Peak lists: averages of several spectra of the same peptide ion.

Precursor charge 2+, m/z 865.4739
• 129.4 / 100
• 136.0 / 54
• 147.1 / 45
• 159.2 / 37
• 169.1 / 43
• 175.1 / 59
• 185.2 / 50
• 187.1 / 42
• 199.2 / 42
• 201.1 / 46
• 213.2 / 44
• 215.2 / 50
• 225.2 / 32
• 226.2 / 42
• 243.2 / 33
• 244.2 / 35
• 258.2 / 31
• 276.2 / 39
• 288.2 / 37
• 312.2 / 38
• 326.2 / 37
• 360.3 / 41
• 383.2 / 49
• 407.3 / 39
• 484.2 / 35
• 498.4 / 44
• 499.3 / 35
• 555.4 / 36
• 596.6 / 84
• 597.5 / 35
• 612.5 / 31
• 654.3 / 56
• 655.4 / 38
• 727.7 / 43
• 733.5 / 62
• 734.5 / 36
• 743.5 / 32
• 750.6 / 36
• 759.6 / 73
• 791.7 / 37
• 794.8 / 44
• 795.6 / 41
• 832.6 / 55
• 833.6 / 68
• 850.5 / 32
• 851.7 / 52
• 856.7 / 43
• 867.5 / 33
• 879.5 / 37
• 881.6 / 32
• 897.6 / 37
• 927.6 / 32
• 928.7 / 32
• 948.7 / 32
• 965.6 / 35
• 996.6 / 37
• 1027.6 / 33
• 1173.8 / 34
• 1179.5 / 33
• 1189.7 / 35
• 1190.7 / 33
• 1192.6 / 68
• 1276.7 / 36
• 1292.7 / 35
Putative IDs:
* KPDLSAAVDVITLMEK: 99%
Mods: none | Molecular formula: C76H132N18O25S | Calculated mass: 1728.9332 Da
Peak assignments:
y1: 147.1
b2: 226.2
y2: 276.2
y3: 407.3
b6: 612.5
y7: 833.6
precursor-H2O++: 856.7
b9: 897.6
y8: 948.7
b10: 996.6
y11: 1189.7
y11 iso1: 1190.7
y12: 1276.7

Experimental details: This sample is of Zea mays origin. The fragmentation method was HCD. Low-resolution MS/MS; allow 0.5 m/z on fragment masses.